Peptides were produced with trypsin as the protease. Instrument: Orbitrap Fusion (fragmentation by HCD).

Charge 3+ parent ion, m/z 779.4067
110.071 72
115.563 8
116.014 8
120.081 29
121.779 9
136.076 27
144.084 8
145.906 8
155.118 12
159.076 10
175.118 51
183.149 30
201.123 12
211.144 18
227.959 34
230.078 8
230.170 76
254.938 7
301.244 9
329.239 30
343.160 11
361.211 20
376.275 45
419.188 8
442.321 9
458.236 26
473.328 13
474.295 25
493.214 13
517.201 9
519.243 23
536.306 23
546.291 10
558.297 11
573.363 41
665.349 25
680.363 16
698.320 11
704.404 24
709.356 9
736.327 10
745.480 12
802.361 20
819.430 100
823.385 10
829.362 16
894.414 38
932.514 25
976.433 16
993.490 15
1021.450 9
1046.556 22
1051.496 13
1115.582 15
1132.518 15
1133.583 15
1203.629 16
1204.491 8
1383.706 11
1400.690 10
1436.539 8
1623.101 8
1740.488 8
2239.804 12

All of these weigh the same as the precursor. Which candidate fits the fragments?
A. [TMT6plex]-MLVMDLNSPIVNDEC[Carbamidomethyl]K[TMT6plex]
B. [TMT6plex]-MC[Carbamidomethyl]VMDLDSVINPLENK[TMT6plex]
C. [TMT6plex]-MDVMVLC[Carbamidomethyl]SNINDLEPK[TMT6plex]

Choice A ([TMT6plex]-MLVMDLNSPIVNDEC[Carbamidomethyl]K[TMT6plex]). For the b and y ions, the match counts are 14 for A, 2 for B and 3 for C.

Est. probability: 99%
Peaks accounted for:
819.43 → b5
230.17 → cleaved tag
376.28 → y1
573.36 → b3
894.41 → y5
474.30 → b2
665.35 → y3
932.51 → b6
704.40 → b4
536.31 → y2
1046.56 → b7
361.21 → b1
1203.63 → y8
1115.58 → b8-18
993.49 → y6
1133.58 → b8
343.16 → internal DLN